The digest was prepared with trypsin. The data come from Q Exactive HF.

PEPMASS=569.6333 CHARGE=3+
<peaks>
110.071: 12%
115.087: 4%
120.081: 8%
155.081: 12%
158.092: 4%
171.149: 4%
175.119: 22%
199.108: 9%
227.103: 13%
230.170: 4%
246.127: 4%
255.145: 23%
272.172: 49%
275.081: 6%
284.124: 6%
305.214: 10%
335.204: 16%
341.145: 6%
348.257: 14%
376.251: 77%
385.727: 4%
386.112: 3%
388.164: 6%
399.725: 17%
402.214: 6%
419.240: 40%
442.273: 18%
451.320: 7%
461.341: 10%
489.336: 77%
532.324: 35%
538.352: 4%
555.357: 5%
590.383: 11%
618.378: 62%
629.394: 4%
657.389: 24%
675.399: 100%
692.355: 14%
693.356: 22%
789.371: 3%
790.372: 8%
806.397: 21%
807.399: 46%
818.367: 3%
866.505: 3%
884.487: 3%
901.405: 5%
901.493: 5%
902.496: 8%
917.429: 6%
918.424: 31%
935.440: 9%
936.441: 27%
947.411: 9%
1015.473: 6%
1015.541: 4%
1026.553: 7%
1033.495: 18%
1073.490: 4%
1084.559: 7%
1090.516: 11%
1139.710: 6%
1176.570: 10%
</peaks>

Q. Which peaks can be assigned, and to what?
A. 120.08 -> immonium F; 155.08 -> internal GP; 158.09 -> y(1)-NH3; 175.12 -> y(1); 199.11 -> internal PE-CO; 227.10 -> internal PE; 255.15 -> y(2)-NH3; 272.17 -> y(2); 275.08 -> internal NC[Carbamidomethyl]; 284.12 -> internal EGP; 305.21 -> whole tag; 341.15 -> internal PEN; 348.26 -> a(1); 376.25 -> b(1); 388.16 -> internal NC[Carbamidomethyl]L; 402.21 -> y(3)-NH3; 419.24 -> y(3); 461.34 -> a(2); 489.34 -> b(2); 532.32 -> y(4); 590.38 -> a(3); 618.38 -> b(3); 657.39 -> b(4)-H2O; 675.40 -> b(4); 692.36 -> y(5); 789.37 -> y(6)-NH3; 806.40 -> y(6); 901.49 -> b(6); 917.43 -> y(7)-H2O; 935.44 -> y(7); 1015.47 -> y(8)-NH3; 1015.54 -> b(7)

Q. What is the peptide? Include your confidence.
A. [TMTpro]-ALEGPENC[Carbamidomethyl]LFPR - firm, 99%

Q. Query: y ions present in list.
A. y1, y2, y3, y4, y5, y6 and y7.